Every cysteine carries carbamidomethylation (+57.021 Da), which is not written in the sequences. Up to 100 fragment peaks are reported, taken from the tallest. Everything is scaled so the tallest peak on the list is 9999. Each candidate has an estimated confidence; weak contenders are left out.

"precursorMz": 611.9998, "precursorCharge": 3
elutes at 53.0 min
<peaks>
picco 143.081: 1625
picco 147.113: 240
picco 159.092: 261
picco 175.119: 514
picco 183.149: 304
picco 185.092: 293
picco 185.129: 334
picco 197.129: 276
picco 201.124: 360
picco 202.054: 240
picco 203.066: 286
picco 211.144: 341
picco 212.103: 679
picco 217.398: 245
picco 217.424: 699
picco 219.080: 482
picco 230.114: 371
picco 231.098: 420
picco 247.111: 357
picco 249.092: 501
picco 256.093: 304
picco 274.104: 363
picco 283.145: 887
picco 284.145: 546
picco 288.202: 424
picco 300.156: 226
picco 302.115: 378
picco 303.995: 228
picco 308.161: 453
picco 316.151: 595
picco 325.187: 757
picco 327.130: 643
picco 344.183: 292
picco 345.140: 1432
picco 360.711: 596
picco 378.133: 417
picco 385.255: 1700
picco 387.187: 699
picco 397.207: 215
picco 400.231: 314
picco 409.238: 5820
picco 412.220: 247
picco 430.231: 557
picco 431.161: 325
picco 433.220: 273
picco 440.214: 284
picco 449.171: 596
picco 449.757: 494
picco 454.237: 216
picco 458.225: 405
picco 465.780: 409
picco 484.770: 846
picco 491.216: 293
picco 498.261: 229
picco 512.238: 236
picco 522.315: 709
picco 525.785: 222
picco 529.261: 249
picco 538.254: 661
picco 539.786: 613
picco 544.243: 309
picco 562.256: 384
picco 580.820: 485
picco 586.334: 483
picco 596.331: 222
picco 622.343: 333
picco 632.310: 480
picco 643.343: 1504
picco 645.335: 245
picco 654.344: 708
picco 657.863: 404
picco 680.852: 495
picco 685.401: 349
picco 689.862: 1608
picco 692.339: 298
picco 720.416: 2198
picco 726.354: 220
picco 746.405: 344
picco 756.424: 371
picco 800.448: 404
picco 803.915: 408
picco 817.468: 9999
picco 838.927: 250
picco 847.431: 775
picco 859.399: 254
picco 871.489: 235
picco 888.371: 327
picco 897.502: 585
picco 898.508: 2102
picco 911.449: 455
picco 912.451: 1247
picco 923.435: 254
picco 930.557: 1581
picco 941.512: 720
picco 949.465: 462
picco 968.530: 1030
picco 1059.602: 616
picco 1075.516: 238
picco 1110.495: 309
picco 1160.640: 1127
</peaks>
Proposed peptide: ILRAEESAAHLPEEIR (very likely, 90%)
Formula: C79H132N24O26 | Calculated mass: 1832.9745 Da | Matched intensity: 7% | Bond coverage: 6 of 15 | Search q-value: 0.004
Fragment assignments: y5 (643.343), b9 (941.512), b10(2+) (539.786), y1 (175.119), y2 (288.202), y6 (756.424), y4-NH3 (529.261), b11(2+) (596.331), y13(2+) (726.354)
Another precursor seems to contribute: AASDIAM(+15.99)TELPPTHPIR [z=3] - b2 (143.081), b3 (230.114), b4 (345.140), y3 (385.255), b5 (458.225), y4 (522.315), y6 (720.416), y7 (817.468), y8 (930.557), y9 (1059.602), y10 (1160.640)

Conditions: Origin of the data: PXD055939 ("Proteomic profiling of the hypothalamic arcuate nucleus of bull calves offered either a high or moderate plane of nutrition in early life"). The specimen is from Bos taurus. The study asks how a high versus moderate plane of nutrition from 2 to 12 weeks of age affects the proteome of the hypothalamic arcuate nucleus in dairy bull calves, in the context of earlier reproductive development. Arcuate nucleus tissue was collected at 12 weeks of age from calves in both diet groups and analysed by label-free proteomics, alongside miRNA and mRNA sequencing. The sample: material: hypothalamic arcuate nucleus. Protease: trypsin. The measurements used Q Exactive HF as the mass spectrometer and HCD for fragmentation.